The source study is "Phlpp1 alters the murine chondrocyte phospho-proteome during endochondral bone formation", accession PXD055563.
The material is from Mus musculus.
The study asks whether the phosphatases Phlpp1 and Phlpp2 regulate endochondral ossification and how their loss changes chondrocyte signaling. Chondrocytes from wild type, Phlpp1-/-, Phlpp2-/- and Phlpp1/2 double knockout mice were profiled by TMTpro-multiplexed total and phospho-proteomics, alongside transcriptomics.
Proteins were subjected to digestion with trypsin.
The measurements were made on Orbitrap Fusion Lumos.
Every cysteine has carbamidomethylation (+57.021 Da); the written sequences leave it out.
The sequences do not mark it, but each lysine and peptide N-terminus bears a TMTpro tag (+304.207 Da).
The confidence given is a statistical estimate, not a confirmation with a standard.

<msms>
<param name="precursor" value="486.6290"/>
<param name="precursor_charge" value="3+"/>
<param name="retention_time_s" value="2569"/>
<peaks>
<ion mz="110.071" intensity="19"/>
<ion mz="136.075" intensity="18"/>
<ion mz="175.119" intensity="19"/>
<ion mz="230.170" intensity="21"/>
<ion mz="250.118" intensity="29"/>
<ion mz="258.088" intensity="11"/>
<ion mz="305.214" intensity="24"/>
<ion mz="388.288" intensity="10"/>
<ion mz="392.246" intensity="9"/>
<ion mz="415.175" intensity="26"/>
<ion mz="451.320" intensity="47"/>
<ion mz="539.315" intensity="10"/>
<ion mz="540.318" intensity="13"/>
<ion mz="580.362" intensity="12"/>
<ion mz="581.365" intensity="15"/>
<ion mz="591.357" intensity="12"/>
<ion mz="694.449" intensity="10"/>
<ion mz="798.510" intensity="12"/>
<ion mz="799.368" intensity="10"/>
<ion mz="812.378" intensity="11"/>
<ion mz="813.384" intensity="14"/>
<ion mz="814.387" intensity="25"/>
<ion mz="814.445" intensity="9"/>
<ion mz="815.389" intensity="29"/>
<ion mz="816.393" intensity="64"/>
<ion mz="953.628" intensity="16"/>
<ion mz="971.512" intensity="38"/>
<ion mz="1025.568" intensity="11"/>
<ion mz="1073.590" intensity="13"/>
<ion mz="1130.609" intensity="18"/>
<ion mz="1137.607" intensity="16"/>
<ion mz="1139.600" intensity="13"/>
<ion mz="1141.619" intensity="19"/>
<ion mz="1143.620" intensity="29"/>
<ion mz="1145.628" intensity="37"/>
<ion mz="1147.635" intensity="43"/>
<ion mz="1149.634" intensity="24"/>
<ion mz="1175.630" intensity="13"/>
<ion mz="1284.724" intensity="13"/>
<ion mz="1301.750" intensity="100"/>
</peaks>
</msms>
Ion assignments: 305.214 [tag ion]; 451.320 [y1]; 591.357 [b2-NH3]
Top candidate: FRPSNTK
ID confidence: possible
Other possibilities: SFPQSRK (unlikely)
More than one peptide fits the precursor and some of the fragments.